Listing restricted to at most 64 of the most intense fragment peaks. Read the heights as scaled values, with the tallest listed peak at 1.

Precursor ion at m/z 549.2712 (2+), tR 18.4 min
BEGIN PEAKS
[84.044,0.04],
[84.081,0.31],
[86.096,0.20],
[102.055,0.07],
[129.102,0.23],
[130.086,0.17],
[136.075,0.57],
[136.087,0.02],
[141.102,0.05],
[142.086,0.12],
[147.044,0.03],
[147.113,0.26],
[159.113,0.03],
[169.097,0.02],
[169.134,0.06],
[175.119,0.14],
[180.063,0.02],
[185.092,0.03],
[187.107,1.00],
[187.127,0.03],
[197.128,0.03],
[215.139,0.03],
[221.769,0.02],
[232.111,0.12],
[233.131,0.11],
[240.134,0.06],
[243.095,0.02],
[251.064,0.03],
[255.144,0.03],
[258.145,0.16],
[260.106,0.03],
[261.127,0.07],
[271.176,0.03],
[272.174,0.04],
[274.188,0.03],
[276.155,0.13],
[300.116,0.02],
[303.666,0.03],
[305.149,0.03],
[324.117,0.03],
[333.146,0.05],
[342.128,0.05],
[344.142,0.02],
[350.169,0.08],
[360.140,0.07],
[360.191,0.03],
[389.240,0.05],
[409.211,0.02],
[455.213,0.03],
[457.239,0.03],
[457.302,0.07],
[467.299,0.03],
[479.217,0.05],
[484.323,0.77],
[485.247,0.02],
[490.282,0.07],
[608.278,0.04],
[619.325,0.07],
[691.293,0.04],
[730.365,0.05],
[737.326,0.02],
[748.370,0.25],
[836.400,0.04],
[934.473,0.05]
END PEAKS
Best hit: YK(+58.01)EETIEK, fair, 75%
Observed mass: 1096.528 Da
Labelled peaks:
BEGIN PEAKS
[84.044,0.04] "imm. E-H2O",
[84.081,0.31] "imm. K-NH3",
[86.096,0.20] "imm. L/I",
[102.055,0.07] "imm. E",
[129.102,0.23] "y(1)-H2O",
[130.086,0.17] "y(1)-NH3",
[136.075,0.57] "imm. Y",
[136.087,0.02] "n/a",
[141.102,0.05] "n/a",
[142.086,0.12] "n/a",
[147.044,0.03] "n/a",
[147.113,0.26] "y(1)",
[159.113,0.03] "n/a",
[169.097,0.02] "n/a",
[169.134,0.06] "n/a",
[175.119,0.14] "n/a",
[180.063,0.02] "n/a",
[185.092,0.03] "n/a",
[187.107,1.00] "n/a",
[187.127,0.03] "n/a",
[197.128,0.03] "n/a",
[215.139,0.03] "n/a",
[221.769,0.02] "n/a",
[232.111,0.12] "n/a",
[233.131,0.11] "n/a",
[240.134,0.06] "n/a",
[243.095,0.02] "n/a",
[251.064,0.03] "n/a",
[255.144,0.03] "n/a",
[258.145,0.16] "y(2)-H2O",
[260.106,0.03] "n/a",
[261.127,0.07] "n/a",
[271.176,0.03] "n/a",
[272.174,0.04] "n/a",
[274.188,0.03] "n/a",
[276.155,0.13] "y(2)",
[300.116,0.02] "n/a",
[303.666,0.03] "n/a",
[305.149,0.03] "n/a",
[324.117,0.03] "n/a",
[333.146,0.05] "b(2)-NH3",
[342.128,0.05] "int. EET-H2O",
[344.142,0.02] "n/a",
[350.169,0.08] "b(2)",
[360.140,0.07] "int. EET",
[360.191,0.03] "n/a",
[389.240,0.05] "y(3)",
[409.211,0.02] "n/a",
[455.213,0.03] "n/a",
[457.239,0.03] "n/a",
[457.302,0.07] "n/a",
[467.299,0.03] "n/a",
[479.217,0.05] "b(3)",
[484.323,0.77] "n/a",
[485.247,0.02] "n/a",
[490.282,0.07] "y(4)",
[608.278,0.04] "n/a",
[619.325,0.07] "y(5)",
[691.293,0.04] "b(5)-H2O",
[730.365,0.05] "y(6)-H2O",
[737.326,0.02] "n/a",
[748.370,0.25] "y(6)",
[836.400,0.04] "n/a",
[934.473,0.05] "y(7)"
END PEAKS

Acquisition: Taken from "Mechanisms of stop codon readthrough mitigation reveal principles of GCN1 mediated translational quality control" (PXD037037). Species in the dataset: Caenorhabditis elegans and Homo sapiens. Digestion was done with trypsin. The measurements used Q Exactive HF as the mass spectrometer and HCD for fragmentation.